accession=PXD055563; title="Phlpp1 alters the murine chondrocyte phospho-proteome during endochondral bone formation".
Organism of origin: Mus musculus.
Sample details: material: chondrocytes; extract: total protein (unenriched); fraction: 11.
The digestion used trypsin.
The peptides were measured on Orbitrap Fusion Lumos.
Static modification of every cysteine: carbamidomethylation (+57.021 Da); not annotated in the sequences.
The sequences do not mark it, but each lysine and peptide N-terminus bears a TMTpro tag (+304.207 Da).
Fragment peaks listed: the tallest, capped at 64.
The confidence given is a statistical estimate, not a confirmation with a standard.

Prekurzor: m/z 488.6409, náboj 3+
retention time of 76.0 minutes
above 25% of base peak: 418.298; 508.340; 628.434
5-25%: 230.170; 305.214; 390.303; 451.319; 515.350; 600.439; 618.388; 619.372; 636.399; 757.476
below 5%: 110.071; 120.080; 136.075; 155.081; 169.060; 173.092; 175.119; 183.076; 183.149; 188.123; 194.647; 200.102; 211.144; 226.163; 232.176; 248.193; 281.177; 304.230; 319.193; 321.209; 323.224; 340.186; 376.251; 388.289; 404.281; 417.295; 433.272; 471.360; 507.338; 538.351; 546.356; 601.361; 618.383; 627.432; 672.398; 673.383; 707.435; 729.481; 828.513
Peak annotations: 451.319 (y1), 226.163 (y1(2+)), 508.340 (y2), 636.399 (y3), 707.435 (y4), 418.298 (b1), 515.350 (b2), 628.434 (b3), 757.476 (b4), 828.513 (b5), 618.388 (y3-18), 619.372 (y3-17), 390.303 (a1), 600.439 (a3), 729.481 (a4), 183.149 (int PL-28), 200.102 (int AQ), 211.144 (int PL), 340.186 (int PLE), 305.214 (cleaved tag)
Proposed peptide: LPLEAQGK, confident
Modifications: only the fixed ones; Explained intensity: 83%; Cleavages seen: 7 of 7; From protein: Ubiquitin-protein ligase E3A (Ube3a, O08759); Protein positions: 311-318; Measured neutral mass: 1462.901 Da